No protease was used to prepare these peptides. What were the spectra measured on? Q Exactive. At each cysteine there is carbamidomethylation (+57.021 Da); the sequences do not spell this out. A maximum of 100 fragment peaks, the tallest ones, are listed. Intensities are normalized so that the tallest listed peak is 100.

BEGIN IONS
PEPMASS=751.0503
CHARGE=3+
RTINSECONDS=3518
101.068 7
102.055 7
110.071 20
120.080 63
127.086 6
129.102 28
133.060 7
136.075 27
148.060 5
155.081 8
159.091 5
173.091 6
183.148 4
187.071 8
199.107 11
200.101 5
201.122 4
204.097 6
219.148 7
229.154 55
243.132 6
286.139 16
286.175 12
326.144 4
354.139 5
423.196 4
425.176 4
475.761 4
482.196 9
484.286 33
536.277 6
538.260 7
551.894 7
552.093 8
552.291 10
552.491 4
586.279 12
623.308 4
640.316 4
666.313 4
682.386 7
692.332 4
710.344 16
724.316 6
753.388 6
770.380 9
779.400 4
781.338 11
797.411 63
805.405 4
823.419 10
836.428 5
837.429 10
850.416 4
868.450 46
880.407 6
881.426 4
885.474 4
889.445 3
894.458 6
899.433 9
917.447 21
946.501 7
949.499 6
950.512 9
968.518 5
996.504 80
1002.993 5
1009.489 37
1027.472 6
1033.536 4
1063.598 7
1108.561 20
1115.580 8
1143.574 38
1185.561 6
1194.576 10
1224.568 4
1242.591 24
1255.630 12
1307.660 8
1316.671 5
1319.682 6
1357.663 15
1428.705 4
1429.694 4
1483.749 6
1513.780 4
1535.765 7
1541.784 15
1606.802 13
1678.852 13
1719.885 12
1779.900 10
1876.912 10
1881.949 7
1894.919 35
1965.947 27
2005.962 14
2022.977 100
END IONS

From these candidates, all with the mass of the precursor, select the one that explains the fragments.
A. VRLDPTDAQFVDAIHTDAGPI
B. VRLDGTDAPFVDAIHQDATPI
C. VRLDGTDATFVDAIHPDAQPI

A. Series b and y, matched ions: 22 for A, 7 for B and 5 for C.

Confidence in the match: 99%
Fragment assignments: 229.154 (y2) | 286.175 (y3) | 710.344 (y7) | 823.419 (y8) | 894.458 (y9) | 1009.489 (y10) | 1108.561 (y11) | 1255.630 (y12) | 484.286 (b4) | 682.386 (b6) | 797.411 (b7) | 868.450 (b8) | 996.504 (b9) | 1143.574 (b10) | 1357.663 (b12) | 1428.705 (b13) | 1541.784 (b14) | 1678.852 (b15) | 1779.900 (b16) | 1894.919 (b17) | 1965.947 (b18) | 2022.977 (b19) | 692.332 (y7-H2O) | 120.080 (b2-NH3^2+) | 779.400 (b7-H2O) | 1876.912 (b17-H2O) | 2005.962 (b19-NH3) | 1002.993 (b19-H2O^2+) | 968.518 (a9) | 1115.580 (a10) | 127.086 (int(GP-CO)) | 155.081 (int(GP)) | 187.071 (int(DA)) | 199.107 (int(PT)) | 200.101 (int(AQ)) | 286.139 (int(VDA)) | 354.139 (int(HTD)) | 425.176 (int(HTDA)) | 110.071 (Imm-H)